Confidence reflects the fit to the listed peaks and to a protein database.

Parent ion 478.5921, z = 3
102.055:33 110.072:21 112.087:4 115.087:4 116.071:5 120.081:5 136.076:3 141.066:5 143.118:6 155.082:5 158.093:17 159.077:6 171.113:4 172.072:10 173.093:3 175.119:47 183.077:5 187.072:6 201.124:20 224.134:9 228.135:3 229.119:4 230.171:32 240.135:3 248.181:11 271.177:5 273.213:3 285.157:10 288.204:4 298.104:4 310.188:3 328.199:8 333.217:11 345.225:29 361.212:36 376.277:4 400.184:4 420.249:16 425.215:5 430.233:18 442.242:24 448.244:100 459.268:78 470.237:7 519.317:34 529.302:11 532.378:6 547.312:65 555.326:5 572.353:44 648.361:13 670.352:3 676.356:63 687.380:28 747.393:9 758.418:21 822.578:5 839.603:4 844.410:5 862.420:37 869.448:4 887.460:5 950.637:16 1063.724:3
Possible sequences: {"[+229.1629]-MSVEADINGLR": "99%"}
Theoretical neutral mass: 1432.7547 Da | Mass error: -0.2 ppm | Bonds covered: 10 of 10 | Stretches of unproven order: none
Fragment assignments: 102.06 Imm-E | 112.09 Imm-R-NH3 | 143.12 int GL-CO | 158.09 y1-NH3 | 159.08 int AD-CO | 171.11 int GL | 172.07 int NG | 175.12 y1 | 187.07 int AD | 201.12 int VE-CO | 228.14 int IN | 229.12 int VE | 230.17 intact tag | 271.18 y2-NH3 | 285.16 int ING | 288.20 y2 | 328.20 y3-NH3 | 333.22 a1 | 345.23 y3 | 361.21 b1 | 400.18 int DING | 420.25 a2 | 430.23 b2-H2O | 442.24 y4-NH3 | 448.24 b2 | 459.27 y4 | 519.32 a3 | 529.30 b3-H2O | 547.31 b3 | 555.33 y5-NH3 | 572.35 y5 | 648.36 a4 | 670.35 y6-NH3 | 676.36 b4 | 687.38 y6 | 747.39 b5 | 758.42 y7 | 844.41 b6-H2O | 862.42 b6 | 869.45 y8-H2O | 887.46 y8

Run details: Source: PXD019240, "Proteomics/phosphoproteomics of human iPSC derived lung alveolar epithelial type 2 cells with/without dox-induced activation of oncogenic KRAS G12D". Origin (species): Homo sapiens. Conditions of this sample: strain: iPSC line with NKX2-1 GFP and SFTPC tdTomato reporters; material: iPSC-derived alveolar epithelial type 2 cells; genotype: doxycycline-inducible KRAS G12D in AAVS1; extract: whole proteome; tmt mix: doxycycline vs vehicle. Enzyme used for proteolysis: trypsin. The instrument used was Q Exactive HF-X. Where isotope peaks gave a fragment's charge, it was converted to its singly charged m/z.